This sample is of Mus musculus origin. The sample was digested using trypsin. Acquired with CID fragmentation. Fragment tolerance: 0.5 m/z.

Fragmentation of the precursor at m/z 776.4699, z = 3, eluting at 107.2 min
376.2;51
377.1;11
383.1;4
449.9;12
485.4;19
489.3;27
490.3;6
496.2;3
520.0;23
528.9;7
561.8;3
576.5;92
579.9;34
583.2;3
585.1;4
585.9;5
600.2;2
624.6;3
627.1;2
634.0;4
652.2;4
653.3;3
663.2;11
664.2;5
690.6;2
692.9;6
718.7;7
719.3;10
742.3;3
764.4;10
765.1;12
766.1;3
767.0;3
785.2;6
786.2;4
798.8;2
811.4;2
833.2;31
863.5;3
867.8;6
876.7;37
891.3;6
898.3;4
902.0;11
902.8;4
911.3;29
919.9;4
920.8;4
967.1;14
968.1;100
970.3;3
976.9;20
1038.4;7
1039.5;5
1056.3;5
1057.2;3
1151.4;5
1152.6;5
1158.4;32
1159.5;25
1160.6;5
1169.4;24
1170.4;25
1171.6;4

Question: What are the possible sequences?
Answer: [TMT6plex]-ASVLGQLASLPGLDLSSLK[TMT6plex], probability 99%

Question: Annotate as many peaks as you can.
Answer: y(1) = 376.2; y(2) = 489.3; y(4) = 663.2; y(6) = 891.3; y(9) = 1158.4; y(9)++ = 579.9; b(4) = 600.2; b(7)++ = 449.9; b(8)++ = 485.4; b(9)++ = 528.9; b(10) = 1169.4; b(13)++ = 719.3; b(15)++ = 833.2; b(16)++ = 876.7; b(17)++ = 919.9; b(18)++ = 976.9; b(9)-H2O++ = 520.0; y(3) or b(10)-H2O++ = 576.5; y(1) isotope = 377.1; y(2) isotope = 490.3; y(4) isotope = 664.2; y(9) isotope = 1159.5